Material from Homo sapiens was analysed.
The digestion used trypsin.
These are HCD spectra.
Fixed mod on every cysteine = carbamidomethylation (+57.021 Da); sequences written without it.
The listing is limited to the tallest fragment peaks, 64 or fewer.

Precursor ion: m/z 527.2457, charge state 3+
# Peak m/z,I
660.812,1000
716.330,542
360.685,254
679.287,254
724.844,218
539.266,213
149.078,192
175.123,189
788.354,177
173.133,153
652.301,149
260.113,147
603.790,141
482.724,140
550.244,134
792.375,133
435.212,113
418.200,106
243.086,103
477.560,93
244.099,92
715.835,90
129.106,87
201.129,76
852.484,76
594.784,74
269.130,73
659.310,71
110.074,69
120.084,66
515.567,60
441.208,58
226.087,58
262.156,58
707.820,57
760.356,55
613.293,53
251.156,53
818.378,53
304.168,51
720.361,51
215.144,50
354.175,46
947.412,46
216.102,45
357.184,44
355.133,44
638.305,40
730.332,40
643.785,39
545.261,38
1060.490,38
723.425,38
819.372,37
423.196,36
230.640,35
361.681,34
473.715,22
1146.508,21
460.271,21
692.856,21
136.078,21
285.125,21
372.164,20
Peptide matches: {"MQNELEDM(+15.99)ERIR": 0.99}
PTMs: oxidation on M8; Elemental formula: C62H106N20O24S2; Theoretical neutral mass: 1578.7130 Da; Precursor mass error: +1.4 ppm; Explained intensity: 47%; Measured neutral mass: 1578.715 Da; Order taken from the database: M8-R12
Interpreted peaks: 360.685: y5 2+ | 418.200: y6 2+ | 473.715: y7-H2O 2+ | 482.724: y7 2+ | 539.266: y8 2+ | 594.784: y9-H2O 2+ | 603.790: y9 2+ | 652.301: y10-NH3 2+ | 660.812: y10 2+ | 715.835: y11-H2O 2+ | 716.330: y11-NH3 2+ | 724.844: y11 2+ | 818.378: y6-NH3 | 947.412: y7-NH3 | 1060.490: y8-NH3